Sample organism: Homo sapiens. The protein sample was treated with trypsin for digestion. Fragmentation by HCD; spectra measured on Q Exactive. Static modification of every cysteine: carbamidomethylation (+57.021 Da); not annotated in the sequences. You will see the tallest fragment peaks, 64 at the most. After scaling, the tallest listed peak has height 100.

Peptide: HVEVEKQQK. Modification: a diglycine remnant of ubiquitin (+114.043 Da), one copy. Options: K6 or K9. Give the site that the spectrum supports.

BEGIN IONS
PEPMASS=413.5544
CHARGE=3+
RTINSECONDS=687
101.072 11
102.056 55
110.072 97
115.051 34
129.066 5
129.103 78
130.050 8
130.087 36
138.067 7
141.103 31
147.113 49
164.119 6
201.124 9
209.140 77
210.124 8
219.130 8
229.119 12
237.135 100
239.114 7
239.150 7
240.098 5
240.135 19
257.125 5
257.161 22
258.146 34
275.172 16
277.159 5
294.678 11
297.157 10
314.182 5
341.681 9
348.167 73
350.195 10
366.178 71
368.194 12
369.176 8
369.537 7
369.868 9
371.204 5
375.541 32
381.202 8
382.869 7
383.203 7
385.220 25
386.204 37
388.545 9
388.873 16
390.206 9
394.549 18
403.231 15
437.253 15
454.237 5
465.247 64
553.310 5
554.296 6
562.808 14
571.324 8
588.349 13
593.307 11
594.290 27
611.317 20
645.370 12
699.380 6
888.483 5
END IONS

y1 at 147.113, y2 at 275.172 and y3 at 403.231 can be matched with the modification on K6, but not with it on K9. Localized to K6: HVEVEK[GG]QQK.

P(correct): 99%
Peak assignments: 101.072: imm(Q), 102.056: imm(E), 110.072: imm(H), 129.103: y1-H2O, 130.087: y1-NH3, 147.113: y1, 201.124: int. VE-CO, 209.140: a2, 229.119: int. VE, 237.135: b2, 257.125: int. QQ, 257.161: y2-H2O, 258.146: y2-NH3, 275.172: y2, 348.167: b3-H2O, 366.178: b3, 371.204: int. K[GG]Q, 385.220: y3-H2O, 386.204: y3-NH3, 403.231: y3, 437.253: a4, 465.247: b4, 594.290: b5, 645.370: y4